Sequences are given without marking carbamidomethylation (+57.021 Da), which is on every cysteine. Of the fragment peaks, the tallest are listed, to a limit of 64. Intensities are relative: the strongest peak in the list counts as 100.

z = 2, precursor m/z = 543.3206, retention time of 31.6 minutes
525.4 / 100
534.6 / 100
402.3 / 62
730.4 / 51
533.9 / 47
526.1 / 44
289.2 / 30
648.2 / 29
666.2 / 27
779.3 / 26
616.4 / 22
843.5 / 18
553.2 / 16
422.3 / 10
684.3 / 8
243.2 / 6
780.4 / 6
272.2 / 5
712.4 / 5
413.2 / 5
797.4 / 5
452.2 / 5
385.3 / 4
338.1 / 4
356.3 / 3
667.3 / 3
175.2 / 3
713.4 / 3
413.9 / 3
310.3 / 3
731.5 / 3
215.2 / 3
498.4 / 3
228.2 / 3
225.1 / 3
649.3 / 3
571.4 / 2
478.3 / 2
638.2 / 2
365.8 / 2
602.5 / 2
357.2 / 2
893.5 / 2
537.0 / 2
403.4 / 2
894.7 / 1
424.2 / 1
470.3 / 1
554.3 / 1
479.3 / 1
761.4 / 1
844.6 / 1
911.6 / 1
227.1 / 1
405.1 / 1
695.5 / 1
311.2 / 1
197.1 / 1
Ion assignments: y1 = 175.2; a2 = 215.2; b2-H2O = 225.1; b2 = 243.2; y2-NH3 = 272.2; y2 = 289.2; b3-H2O = 338.1; b3 = 356.3; y3-NH3 = 385.3; y3 = 402.3; y3 iso1 = 403.4; y7++ = 422.3; b4-H2O = 452.2; b4 = 470.3; y4-NH3 = 498.4; precursor-H2O++ = 534.6; b5-H2O = 553.2; b5 = 571.4; y5 = 616.4; b6 = 684.3; y6-H2O = 712.4; y6 = 730.4; y6 iso1 = 731.5; b7 = 797.4; y7 = 843.5; y7 iso1 = 844.6
Peptide: Q(deam)LINTLLNR 95%
Modified residues: deamidation on Q1
Mass error: +2.4 ppm
Observed mass: 1084.627 Da
Order not fixed by the main ion series: Q1-L2

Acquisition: Species sampled: Arabidopsis thaliana. Cleaved with trypsin. Acquired on LTQ Orbitrap with CID. Fragment m/z values are accurate only to about 0.5.